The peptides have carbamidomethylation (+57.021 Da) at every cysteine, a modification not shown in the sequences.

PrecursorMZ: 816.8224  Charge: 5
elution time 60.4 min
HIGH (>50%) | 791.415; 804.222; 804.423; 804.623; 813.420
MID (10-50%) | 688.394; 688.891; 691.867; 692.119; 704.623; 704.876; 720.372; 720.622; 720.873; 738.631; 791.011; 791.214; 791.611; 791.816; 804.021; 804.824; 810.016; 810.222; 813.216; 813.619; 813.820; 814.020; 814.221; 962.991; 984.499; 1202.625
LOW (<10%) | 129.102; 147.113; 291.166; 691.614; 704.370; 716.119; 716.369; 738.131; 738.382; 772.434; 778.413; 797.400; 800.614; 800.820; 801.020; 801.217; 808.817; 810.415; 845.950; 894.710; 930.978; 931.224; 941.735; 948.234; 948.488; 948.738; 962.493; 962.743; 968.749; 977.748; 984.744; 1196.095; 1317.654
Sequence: EHRAPRPHLAPLPAM[Oxidation]PPPPERRQDDAPLGVMGAGSAGSK
Confidence in the match: toss-up
Lower-ranked matches: EHRAPRPHLAPLPAMPPPPERRQDDAPLGVM[Oxidation]GAGSAGSK (long shot)
Localization is not certain.
Neutral mass: 4079.076 Da
Matched peaks under the best match:
147.11 → y1
291.17 → y3
1202.63 → y14
1317.65 → y15
797.40 → y24+++
791.01 → y38^5
688.39 → b12++
772.43 → b14++
845.95 → b15++
129.10 → y1-H2O
804.02 → precursor-CH4SO^5
813.22 → precursor-H2O^5
813.42 → precursor-NH3^5
688.89 → b12++ isotope
791.21 → y38^5 isotope
791.42 → y38^5 2nd isotope
791.61 → y38^5 3rd isotope
804.22 → precursor-CH4SO^5 isotope
804.42 → precursor-CH4SO^5 2nd isotope
804.62 → precursor-CH4SO^5 3rd isotope
813.62 → precursor-NH3^5 isotope
813.82 → precursor-NH3^5 2nd isotope
814.02 → precursor-NH3^5 3rd isotope

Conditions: Species sampled: Trichoplusia ni. Sample conditions: strain: High Five cells; material: purified recombinant human UBR4/KCMF1/CALM1 complex with copurified insect proteins; extract: HisTrap affinity and size-exclusion purification. Proteolytic enzyme: trypsin. Precursors were fragmented using HCD; instrument: Orbitrap Exploris 480.